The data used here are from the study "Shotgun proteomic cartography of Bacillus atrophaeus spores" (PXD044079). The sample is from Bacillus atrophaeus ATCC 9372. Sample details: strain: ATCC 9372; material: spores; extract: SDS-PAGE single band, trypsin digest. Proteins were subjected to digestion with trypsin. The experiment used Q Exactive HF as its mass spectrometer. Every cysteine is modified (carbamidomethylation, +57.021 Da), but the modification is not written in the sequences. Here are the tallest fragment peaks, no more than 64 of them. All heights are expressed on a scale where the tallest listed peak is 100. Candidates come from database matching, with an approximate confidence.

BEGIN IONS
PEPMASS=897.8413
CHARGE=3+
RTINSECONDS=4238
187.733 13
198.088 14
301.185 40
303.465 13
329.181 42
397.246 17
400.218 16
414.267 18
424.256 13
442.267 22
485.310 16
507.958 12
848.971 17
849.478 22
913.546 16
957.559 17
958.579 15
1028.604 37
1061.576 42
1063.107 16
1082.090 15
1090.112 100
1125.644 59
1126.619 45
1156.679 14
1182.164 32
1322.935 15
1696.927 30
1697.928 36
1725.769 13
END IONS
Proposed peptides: {"ASGLLAGPEAKPVTENKAELIEAVRK": "60%"}
Measured neutral mass: 2690.502 Da
Fragment annotation: 198.088 [b3-H2O], 301.185 [a4], 329.181 [b4], 414.267 [a5], 424.256 [b5-H2O], 442.267 [b5], 848.971 [y15++], 849.478 [y15++ isotope], 957.559 [y8], 1028.604 [y9], 1090.112 [y20++], 1125.644 [y21++], 1182.164 [y22++], 1696.927 [y15], 1697.928 [y15 isotope]